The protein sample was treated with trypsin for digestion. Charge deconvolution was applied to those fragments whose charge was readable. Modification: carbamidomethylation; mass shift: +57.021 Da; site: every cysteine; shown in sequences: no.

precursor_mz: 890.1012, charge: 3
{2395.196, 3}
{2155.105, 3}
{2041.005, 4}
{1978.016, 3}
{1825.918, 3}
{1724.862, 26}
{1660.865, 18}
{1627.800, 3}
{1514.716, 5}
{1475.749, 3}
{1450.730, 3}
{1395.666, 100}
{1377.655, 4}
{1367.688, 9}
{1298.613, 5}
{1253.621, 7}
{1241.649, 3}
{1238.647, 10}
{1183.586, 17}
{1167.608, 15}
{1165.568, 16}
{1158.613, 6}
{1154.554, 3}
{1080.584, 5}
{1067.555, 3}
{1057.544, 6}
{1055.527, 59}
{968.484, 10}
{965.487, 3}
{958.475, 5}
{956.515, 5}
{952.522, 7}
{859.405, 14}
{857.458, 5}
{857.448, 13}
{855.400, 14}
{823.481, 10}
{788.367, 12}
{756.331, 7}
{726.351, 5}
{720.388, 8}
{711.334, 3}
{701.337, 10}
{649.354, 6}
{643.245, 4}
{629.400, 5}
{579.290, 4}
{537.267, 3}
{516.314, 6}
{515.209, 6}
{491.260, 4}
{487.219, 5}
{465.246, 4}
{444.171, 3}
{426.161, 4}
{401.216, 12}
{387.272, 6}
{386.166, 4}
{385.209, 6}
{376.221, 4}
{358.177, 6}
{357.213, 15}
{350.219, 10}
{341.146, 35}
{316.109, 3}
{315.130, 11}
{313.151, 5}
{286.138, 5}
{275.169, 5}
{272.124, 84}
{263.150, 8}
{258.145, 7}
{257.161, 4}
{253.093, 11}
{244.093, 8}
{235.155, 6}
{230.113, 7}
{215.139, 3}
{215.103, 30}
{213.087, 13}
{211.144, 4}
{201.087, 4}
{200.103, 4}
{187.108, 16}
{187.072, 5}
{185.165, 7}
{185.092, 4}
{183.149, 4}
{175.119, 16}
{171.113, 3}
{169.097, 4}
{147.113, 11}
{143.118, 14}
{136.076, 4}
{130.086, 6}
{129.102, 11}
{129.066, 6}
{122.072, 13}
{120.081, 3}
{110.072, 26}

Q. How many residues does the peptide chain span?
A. Its length is 26 residues.

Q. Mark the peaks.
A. {"175.12": "y1 +R", "387.27": "y3 +LV", "516.31": "y4 +E", "629.40": "y5 +L", "823.48": "y7 +GH", "952.52": "y8 +E", "1080.58": "y9 +Q", "1167.61": "y10 +S", "1238.65": "y11 +A", "1367.69": "y12 +E", "1514.72": "y13 +M[Oxidation]", "1627.80": "y14 +L", "1724.86": "y15 +P", "1825.92": "y16 +T", "2041.01": "y19 +GAS", "129.07": "b2 +AG", "200.10": "b3 +A", "315.13": "b4 +D", "386.17": "b5 +A", "515.21": "b6 +E", "257.16": "y2-NH3", "1450.73": "y13-CH4SO", "1660.87": "y15-CH4SO", "110.07": "H immonium"}

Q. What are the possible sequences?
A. AGADAELGASTPLM[Oxidation]EASQEGHLELVR (99%)

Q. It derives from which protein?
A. Ankyrin repeat domain-containing protein 17 isoform X1 (LOC118270146, A0A9R0ECA8, Spodoptera frugiperda), residues 520 to 545; the same sequence is also encoded elsewhere (other genes: 2).